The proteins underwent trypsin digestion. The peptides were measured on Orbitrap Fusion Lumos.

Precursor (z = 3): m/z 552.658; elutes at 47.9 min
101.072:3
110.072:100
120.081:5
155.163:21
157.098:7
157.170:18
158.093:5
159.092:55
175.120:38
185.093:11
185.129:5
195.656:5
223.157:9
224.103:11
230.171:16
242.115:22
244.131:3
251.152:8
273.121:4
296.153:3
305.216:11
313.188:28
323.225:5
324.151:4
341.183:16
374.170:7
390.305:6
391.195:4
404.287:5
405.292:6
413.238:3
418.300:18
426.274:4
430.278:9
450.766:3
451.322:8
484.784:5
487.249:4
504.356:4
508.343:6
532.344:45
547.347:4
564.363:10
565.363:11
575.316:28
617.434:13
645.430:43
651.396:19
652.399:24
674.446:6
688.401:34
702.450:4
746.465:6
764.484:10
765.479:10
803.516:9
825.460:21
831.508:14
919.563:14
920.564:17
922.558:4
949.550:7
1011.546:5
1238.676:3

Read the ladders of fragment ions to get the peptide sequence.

The precursor at m/z 552.658 with charge 3+ has a neutral mass of 1654.952 Da.

In the y series, reading runs from the C-terminus and begins at water plus a proton (19.018):
y1 175.120: +156.102 = R
y3 391.195: +216.075 = tentatively D + T, or E + S, order unknown
y5 575.316: +184.121 = tentatively A + L/I, order unknown
y6 688.401: +113.085 = L/I
y7 825.460: +137.059 = H
y8 1011.546: +186.086 = W
y10 1238.676: +227.130 = tentatively A + R, or L/I + N, or Q + V, order unknown
From the last y ion to the intact peptide (MH+): 417.28 = L/I with the terminal +304.21

b series | from N-terminus | start H+ (1.007):
b1 418.300: +417.293 = L/I with the terminal +304.21
b2 532.344: +114.044 = N
b3 645.430: +113.086 = L/I
b4 831.508: +186.078 = W

Putting the steps together: (tmtpro)-LNLWHL<gap 184.121><gap 216.075>R. This is not a full sequence. Read L as L or I.

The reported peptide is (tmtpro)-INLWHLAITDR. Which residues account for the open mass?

AI weighs 184.121, for the gap of 184.121.
TD weighs 216.075, for the gap of 216.075.
The whole peptide comes to 1654.948 Da, against 1654.952 measured.

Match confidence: 99%
Peak assignments: 110.072 is Imm-H, 159.092 is Imm-W, 532.344 is b(2), 645.430 is b(3), 175.120 is y(1), 688.401 is y(6), 575.316 is y(5), 825.460 is y(7), 418.300 is b(1), 831.508 is b(4), 617.434 is a(3), 305.216 is cleaved tag, 223.157 is internal-HL-CO, 803.516 is a(4), 251.152 is internal-HL, 374.170 is y(3)-NH3, 390.305 is a(1), 1011.546 is y(8), 185.129 is internal-LA, 158.093 is y(1)-NH3, 484.784 is b(5) 2+, 487.249 is y(4)-NH3, 273.121 is y(2)-NH3, 391.195 is y(3), 244.131 is y(4)-NH3 2+, 413.238 is y(7) 2+, 1238.676 is y(10)